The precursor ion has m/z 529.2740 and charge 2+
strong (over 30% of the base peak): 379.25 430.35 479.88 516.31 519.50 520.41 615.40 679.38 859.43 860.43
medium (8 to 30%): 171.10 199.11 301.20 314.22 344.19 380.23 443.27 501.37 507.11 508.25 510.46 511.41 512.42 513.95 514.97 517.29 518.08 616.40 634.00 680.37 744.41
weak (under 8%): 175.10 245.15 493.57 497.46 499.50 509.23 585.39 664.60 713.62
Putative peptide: VVDEVHGFR
Probability correct: 99%
Elemental formula: C47H72N14O14
Calculated mass: 1056.5352 Da
Error: -1.7 ppm
Intensity explained: 71%
Protein: Dye-decolorizing peroxidase (dyp, I6Y4U9)
Protein positions: 129-137
Species: Mycobacterium tuberculosis
Neutral mass: 1056.533 Da
Residues whose order the peaks leave open: G7-F8
Assigned peaks:
y1: 175.10
y3: 379.25
y4: 516.31
y5: 615.40
y6: 744.41
y7: 859.43
y7^2: 430.35
y8^2: 479.88
b2: 199.11
b3: 314.22
b4: 443.27
b6: 679.38
a2: 171.10
p-18^2: 520.41
y3 iso1: 380.23
y4 iso1: 517.29
y5 iso1: 616.40
b6 iso1: 680.37
y7 iso1: 860.43

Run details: Derived from Mycobacterium tuberculosis variant bovis BCG. The proteomes of membrane vesicles (extracellular vesicles) from Mycobacterium bovis BCG were compared between two culture conditions: static culture in Sauton's medium, used for vaccine production, and planktonic culture in Mueller-Hinton II broth. Two samples came from each condition. Sample details: strain: BCG; material: membrane vesicles; extract: SDS-PAGE in-gel tryptic digest. Enzyme used for proteolysis: trypsin. Instrument = LTQ Orbitrap Velos Pro. Fragment m/z values are accurate only to about 0.5.